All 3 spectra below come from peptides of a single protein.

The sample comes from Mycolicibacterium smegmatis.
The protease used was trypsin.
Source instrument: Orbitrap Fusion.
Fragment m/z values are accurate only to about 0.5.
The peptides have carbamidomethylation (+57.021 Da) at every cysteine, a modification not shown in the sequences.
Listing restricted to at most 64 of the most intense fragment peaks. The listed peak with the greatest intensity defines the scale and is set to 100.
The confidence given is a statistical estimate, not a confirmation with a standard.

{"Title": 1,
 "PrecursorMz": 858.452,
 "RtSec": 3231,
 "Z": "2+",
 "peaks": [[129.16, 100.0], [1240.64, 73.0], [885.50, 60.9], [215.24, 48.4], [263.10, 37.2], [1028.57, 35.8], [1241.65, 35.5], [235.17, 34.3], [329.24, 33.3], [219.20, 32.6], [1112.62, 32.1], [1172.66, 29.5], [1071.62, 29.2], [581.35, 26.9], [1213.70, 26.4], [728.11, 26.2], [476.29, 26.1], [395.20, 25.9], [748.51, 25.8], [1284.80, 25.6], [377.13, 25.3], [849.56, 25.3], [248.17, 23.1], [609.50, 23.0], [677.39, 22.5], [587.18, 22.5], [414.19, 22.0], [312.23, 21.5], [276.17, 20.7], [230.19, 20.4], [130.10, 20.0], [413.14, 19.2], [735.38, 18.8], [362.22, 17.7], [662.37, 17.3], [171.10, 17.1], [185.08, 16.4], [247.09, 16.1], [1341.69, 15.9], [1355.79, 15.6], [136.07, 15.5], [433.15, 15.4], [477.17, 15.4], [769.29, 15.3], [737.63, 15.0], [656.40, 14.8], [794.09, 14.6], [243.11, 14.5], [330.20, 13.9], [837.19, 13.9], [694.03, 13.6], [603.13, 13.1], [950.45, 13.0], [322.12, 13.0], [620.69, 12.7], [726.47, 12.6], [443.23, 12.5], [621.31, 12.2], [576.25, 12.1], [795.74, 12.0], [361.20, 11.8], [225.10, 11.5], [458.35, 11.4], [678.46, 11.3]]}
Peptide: ELSTLTWHATTNLTK
Confidence in the match: 99%
Other contenders: n/a
Ion assignments:
mz,ion
129.16,y1-H2O
215.24,a2
225.10,b2-H2O
230.19,y2-H2O
243.11,b2
248.17,y2
312.23,b3-H2O
330.20,b3
361.20,y3
413.14,b4-H2O
443.23,y8 2+
458.35,y4-NH3
576.25,y5
621.31,b11 2+
677.39,y6
678.46,y6 isotope
694.03,y12 2+
737.63,y13 2+
748.51,y7
794.09,y14 2+
849.56,precursor-H2O 2+
885.50,y8
950.45,b8-H2O
1071.62,y9
1112.62,a10
1172.66,y10
1213.70,a11
1355.79,b12

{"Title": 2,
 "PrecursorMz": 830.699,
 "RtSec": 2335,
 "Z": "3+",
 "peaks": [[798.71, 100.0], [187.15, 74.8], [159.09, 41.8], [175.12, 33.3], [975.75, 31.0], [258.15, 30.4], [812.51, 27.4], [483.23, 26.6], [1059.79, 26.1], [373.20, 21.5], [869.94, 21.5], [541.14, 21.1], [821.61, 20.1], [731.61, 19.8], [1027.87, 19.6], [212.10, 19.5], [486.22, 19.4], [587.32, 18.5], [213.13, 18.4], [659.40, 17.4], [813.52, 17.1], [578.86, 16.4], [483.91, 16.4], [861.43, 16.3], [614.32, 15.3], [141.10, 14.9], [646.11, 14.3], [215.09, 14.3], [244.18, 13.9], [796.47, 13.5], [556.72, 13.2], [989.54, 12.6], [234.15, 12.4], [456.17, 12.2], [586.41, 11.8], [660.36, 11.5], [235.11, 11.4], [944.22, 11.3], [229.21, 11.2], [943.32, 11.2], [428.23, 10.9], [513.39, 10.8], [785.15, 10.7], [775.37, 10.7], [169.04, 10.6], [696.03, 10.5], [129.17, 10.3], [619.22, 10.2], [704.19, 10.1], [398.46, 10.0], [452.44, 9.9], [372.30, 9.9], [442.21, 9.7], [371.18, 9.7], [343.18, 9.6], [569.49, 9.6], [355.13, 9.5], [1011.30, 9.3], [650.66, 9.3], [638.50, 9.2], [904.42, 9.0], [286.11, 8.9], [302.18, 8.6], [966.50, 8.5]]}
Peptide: DAADPAPNPHATAEEVEAAM(+15.99)HDSK
Confidence in the match: 99%
Other contenders: n/a
Ion assignments:
mz,ion
129.17,y1-H2O
159.09,a2
175.12,y3 2+
187.15,b2
234.15,y2
258.15,b3
355.13,b4-H2O
373.20,b4
442.21,a5
486.22,y4
775.37,y7
821.61,y15 2+
869.94,y16 2+
904.42,y8
975.75,y18 2+
1011.30,y19 2+
1059.79,y20 2+

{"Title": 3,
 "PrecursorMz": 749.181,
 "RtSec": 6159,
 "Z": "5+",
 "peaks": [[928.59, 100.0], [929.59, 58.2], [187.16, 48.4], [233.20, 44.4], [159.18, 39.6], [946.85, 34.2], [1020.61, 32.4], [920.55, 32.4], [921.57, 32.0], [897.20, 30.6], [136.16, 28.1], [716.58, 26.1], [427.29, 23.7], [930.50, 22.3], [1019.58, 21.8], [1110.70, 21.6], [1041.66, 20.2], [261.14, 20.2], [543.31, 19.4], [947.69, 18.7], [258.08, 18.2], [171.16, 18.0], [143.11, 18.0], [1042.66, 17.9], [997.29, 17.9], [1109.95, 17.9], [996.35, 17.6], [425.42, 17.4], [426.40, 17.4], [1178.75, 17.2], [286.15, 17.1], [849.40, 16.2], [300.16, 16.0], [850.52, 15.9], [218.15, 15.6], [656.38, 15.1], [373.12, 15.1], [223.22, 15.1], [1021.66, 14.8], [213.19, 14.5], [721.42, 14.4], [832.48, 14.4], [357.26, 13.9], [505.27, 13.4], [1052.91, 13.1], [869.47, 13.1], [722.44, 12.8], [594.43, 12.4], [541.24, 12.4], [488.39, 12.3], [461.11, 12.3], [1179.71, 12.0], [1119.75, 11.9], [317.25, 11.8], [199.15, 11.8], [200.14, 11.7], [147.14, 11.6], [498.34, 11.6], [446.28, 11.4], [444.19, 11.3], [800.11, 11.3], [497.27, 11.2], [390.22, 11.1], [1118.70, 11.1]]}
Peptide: VADAEGIPYEDDTFDLVVGHAVLHHIPDVELSLR
Confidence in the match: 99%
Other contenders: n/a
Ion assignments:
mz,ion
136.16,Imm-Y
143.11,a2
171.16,b2
286.15,b3
357.26,b4
488.39,y4
543.31,b6
656.38,b7
716.58,y6
800.11,y14 2+
897.20,y16 2+
928.59,y8
929.59,y8 isotope
946.85,y17 2+
996.35,y18 2+
1041.66,y9
1052.91,y19 2+
1178.75,y10
1179.71,y10 isotope

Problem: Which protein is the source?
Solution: Methyltransferase, UbiE/COQ5 family protein (MSMEG_1049, A0QRA8).

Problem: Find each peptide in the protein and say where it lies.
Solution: DAADPAPNPHATAEEVEAAMHDSK (6-29), VADAEGIPYEDDTFDLVVGHAVLHHIPDVELSLR (131-164), ELSTLTWHATTNLTK (192-206).

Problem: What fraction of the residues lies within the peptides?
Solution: Residue count: 73 covered of 326 total (22%).